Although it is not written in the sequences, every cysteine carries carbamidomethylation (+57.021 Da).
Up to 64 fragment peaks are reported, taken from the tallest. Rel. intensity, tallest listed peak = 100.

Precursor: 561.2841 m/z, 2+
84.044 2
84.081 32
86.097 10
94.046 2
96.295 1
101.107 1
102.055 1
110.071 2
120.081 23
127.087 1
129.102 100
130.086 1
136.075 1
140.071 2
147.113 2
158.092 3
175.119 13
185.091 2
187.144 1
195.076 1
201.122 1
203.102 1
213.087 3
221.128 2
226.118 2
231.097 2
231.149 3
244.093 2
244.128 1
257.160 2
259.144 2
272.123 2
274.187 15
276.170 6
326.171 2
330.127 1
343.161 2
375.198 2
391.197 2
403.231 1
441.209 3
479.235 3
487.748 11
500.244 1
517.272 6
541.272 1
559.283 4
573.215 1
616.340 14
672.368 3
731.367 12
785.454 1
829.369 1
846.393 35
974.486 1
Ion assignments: 175.119 = y1 +R, 274.187 = y2 +V, 403.231 = y3 +E, 517.272 = y4 +N, 616.340 = y5 +V, 731.367 = y6 +D, 846.393 = y7 +D, 974.486 = y8 +K, 487.748 = y8++, 276.170 = b2 +FK, 391.197 = b3 +D, 158.092 = y1-NH3, 257.160 = y2-NH3, 500.244 = y4-NH3, 829.369 = y7-NH3, 479.235 = y8-NH3++, 244.093 = int. NE, 244.128 = int. KD, 330.127 = int. DDV, 343.161 = int. VNE, 84.044 = imm E-H2O, 84.081 = imm K-NH3, 101.107 = imm K, 102.055 = imm E, 120.081 = imm F
Putative peptide: FKDDVNEVR
Conf.: 99%
Mods: none | Explained intensity: 54% | Bond coverage: 8 of 8 | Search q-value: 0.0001 | Source protein: Translation initiation factor IF-2 (infB, P0A706) | Residues: 848-856 | Residues whose order the peaks leave open: none

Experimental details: Species of origin: Escherichia coli. The digestion used trypsin. Fragmentation: HCD; instrument: Q Exactive.